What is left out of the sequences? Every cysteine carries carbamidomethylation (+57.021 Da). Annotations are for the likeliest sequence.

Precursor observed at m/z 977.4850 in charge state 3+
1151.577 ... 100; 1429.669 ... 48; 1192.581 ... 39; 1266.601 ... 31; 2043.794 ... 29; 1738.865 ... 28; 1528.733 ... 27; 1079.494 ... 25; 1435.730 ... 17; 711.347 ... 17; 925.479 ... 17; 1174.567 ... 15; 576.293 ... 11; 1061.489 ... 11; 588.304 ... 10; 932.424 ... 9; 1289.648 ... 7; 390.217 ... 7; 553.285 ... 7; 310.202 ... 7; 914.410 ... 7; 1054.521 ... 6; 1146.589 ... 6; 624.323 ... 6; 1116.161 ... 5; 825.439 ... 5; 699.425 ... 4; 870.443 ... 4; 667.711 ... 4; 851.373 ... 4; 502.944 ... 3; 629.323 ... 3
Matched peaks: y(3) (390.217), y(4) (553.285), y(5) (624.323), y(6) (711.347), y(8) (925.479), y(9) (1054.521), y(10) (1151.577), y(10)²⁺ (576.293), y(11) (1266.601), y(12) (1429.669), y(13) (1528.733), y(15) (1738.865), b(6) (629.323), b(9) (932.424), b(10) (1079.494), b(11) (1192.581), b(12) (1289.648), b(9)-H2O (914.410), b(10)-H2O (1061.489), b(11)-H2O (1174.567), internal PLVYD (588.304)
Suggested sequence: LVETGESSEFLPLVYDPETISAYWGK
Est. probability: 99%
Elemental formula: C136H200N28O44; Mass error: +2.0 ppm; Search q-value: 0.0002; Neutral mass: 2929.433 Da; Residues the ladder does not order: L1-E6, S7-E9, T19-I20, W24-K26

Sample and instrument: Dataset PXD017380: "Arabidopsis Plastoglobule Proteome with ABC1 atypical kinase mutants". The sample was sourced from Arabidopsis thaliana. Experimental condition: strain: Col-0; time: 2.5 weeks growth; medium: soil, 16 hour photoperiod. Enzymatic digestion was performed using trypsin. Data acquired on Q Exactive.